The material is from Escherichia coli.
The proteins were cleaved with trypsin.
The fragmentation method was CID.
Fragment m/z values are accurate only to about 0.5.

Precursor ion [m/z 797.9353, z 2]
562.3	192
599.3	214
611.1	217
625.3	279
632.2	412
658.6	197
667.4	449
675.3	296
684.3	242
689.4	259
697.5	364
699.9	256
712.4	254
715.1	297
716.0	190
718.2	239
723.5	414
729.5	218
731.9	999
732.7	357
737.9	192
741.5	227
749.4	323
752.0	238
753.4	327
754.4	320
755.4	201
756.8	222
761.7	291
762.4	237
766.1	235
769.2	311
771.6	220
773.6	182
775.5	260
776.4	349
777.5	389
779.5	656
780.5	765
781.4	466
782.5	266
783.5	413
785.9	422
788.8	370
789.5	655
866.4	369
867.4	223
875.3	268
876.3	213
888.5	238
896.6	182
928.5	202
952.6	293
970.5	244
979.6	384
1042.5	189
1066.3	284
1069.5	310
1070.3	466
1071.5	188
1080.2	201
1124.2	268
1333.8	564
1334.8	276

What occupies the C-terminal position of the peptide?
It is asparagine (N).

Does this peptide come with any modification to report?
Yes. To be listed: oxidation on M2.

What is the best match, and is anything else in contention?
AM(ox)LNGILLQHLLEN
Estimated confidence: almost certain, 99%

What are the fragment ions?
b12: 1333.8
y8: 979.6
prec-H2O++: 788.8
y7: 866.4
y6: 753.4
b9-H2O: 952.6
y5: 625.3
b12 iso1: 1334.8
b7-NH3: 712.4
b9: 970.5
y7 iso1: 867.4
b7: 729.5
b6-NH3: 599.3

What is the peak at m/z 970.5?
mz=970.5; ion=b9; description=the first 9 residues (AMLNGILLQ), charge 1+

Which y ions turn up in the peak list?
y5, y6, y7 and y8.

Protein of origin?
N-acetylglucosamine repressor (nagC, P0AF22), residues 393 to 406.

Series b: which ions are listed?
b7, b9 and b12.